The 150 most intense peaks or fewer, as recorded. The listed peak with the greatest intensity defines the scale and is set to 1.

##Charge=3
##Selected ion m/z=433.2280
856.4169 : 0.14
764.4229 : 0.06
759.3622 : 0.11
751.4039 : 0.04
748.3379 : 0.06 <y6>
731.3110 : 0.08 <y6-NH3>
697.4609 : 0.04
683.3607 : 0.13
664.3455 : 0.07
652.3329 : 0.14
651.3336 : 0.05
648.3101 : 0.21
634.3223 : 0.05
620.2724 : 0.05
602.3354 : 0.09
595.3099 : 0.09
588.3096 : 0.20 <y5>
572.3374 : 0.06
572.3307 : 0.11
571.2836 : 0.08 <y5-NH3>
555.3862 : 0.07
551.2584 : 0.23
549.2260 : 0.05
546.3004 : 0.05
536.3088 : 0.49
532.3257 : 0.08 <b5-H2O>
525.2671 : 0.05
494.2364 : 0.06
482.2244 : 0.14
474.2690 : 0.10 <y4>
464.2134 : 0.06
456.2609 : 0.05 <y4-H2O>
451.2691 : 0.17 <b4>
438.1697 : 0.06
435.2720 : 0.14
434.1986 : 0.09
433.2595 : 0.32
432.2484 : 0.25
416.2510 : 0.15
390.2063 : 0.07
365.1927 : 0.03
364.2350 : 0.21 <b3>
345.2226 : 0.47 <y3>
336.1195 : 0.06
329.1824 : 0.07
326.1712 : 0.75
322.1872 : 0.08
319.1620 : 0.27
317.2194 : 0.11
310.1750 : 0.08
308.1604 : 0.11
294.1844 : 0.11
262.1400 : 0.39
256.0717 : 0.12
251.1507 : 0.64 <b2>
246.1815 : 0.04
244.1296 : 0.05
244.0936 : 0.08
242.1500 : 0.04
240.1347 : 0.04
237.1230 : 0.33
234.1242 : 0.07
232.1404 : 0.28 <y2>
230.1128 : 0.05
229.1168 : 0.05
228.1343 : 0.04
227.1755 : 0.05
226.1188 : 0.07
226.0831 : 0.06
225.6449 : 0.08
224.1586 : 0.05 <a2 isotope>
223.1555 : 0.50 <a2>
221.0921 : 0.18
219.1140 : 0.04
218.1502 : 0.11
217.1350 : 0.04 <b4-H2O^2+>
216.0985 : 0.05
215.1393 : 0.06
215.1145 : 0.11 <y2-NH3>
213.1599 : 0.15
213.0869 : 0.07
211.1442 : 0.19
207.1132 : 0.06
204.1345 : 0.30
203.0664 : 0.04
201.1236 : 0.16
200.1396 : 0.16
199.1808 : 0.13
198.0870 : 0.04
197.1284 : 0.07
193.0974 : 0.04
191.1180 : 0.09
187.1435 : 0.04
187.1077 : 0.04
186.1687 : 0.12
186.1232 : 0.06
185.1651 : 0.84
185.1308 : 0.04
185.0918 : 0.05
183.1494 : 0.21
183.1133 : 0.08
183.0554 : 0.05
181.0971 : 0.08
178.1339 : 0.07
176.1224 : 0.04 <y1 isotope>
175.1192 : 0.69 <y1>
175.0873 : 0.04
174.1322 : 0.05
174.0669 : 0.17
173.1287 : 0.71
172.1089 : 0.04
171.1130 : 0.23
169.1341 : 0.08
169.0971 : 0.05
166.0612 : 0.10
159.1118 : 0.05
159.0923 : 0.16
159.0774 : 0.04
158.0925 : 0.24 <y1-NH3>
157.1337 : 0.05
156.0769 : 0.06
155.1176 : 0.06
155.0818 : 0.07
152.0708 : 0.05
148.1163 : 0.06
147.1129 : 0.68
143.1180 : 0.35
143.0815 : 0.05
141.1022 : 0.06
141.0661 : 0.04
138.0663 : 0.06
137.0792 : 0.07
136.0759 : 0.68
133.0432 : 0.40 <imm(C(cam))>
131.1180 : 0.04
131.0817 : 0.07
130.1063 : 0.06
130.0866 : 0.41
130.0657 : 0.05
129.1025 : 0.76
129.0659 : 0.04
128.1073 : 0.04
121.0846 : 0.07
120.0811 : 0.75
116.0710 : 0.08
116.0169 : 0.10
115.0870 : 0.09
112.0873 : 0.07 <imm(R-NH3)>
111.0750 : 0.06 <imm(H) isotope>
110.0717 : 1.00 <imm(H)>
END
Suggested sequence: HIISVC[+57.0215]NEIGR, 99%
Precursor error: +1.0 ppm
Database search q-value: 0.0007
Measured neutral mass: 1296.662 Da

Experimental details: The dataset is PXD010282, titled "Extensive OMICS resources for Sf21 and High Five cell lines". Species listed for the study: Spodoptera frugiperda and Trichoplusia ni. Experimental condition: strain: Sf21; material: cells; extract: tryptic peptides, high pH reversed-phase prefractionated; method: MaxQuant Andromeda peak list, HCD FTMS. Protease used: trypsin. Charge deconvolution was applied to those fragments whose charge was readable.